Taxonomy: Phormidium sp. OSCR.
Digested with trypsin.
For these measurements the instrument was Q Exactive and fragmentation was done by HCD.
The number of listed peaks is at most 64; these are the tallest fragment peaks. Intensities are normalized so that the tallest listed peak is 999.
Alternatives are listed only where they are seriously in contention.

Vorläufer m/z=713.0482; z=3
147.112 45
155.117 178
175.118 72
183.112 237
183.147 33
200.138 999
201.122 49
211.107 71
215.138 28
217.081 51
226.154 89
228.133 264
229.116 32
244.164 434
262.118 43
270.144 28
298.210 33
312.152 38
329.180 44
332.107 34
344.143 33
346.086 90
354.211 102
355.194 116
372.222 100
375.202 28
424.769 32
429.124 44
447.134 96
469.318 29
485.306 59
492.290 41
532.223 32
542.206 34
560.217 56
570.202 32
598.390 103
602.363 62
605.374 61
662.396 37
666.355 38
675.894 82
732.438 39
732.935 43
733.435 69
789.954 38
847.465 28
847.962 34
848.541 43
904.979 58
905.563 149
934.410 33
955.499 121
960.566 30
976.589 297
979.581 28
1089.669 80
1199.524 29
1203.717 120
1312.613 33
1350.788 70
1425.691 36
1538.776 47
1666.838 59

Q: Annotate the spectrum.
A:
147.112	y1
200.138	a2
201.122	DL-CO internal
211.107	b2-NH3
215.138	LT internal
217.081	TD internal
226.154	y2-H2O
228.133	b2
229.116	DL internal
244.164	y2
262.118	FN internal
312.152	b3-NH3
329.180	b3
332.107	TDD internal
344.143	DDL internal
346.086	DDD internal
354.211	y3-H2O
355.194	y3-NH3
372.222	y3
375.202	LFN internal
424.769	y7++
447.134	TDDD internal
485.306	y4
542.206	b5-NH3
598.390	y5
602.363	y11++
675.894	y12++
732.438	y13++
732.935	y13++ isotope
733.435	y13++ 2nd isotope
789.954	y14++
847.465	y15++
847.962	y15++ isotope
904.979	y16++
934.410	b8
955.499	y17++
976.589	y9
1089.669	y10
1203.717	y11
1350.788	y12

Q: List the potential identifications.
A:
#1 NLTDDDLFNIAGHILIQPK: 0.99

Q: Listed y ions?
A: y1, y2, y3, y4, y5, y7, y9, y10, y11, y12, y13, y14, y15, y16 and y17.

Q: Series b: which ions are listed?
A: b2, b3 and b8.

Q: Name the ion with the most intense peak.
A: The peak at m/z 200.138 is the ion a2, which here means the first 2 residues (NL), charge 1+, minus CO.